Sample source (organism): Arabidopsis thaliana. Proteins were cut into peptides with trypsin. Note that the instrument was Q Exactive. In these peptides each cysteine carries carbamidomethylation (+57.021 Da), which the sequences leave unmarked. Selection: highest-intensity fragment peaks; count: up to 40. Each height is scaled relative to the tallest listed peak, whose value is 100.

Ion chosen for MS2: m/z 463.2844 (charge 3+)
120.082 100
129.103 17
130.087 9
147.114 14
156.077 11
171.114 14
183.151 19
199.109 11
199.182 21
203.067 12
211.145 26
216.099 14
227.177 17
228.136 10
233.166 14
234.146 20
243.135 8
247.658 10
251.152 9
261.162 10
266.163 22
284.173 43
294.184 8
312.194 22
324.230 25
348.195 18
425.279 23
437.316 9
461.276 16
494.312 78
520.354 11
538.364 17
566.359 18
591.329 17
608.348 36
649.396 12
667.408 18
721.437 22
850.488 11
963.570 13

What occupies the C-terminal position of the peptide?
K = lysine.

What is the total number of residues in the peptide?
A total of 12 residues.

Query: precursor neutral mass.
The calculation (m/z − 1.00728) × 3 returns 1386.831 Da.

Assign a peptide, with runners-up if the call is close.
  TPLLLELNPLHK - 98%

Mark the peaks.
494.312: y4, 284.173: y2, 211.145: PL internal, 324.230: PLL internal, 425.279: b4, 312.194: b3, 266.163: y2-H2O, 721.437: y6, 199.182: LL-CO internal, 183.151: PL-CO internal, 667.408: b6, 566.359: PLLLE internal, 538.364: b5, 129.103: y1-H2O, 591.329: y5-NH3, 227.177: LL internal, 147.114: y1, 171.114: a2, 963.570: y8, 649.396: b6-H2O, 199.109: b2, 520.354: b5-H2O, 850.488: y7, 247.658: y4++, 228.136: LN internal, 437.316: PLLL internal, 130.087: y1-NH3, 251.152: LH internal, 243.135: LE internal, 294.184: b3-H2O

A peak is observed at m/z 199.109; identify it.
It is b2 at m/z 199.109: the first 2 residues (TP), charge 1+.

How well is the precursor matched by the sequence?
Theoretical m/z 463.2818; mass error +5.7 ppm.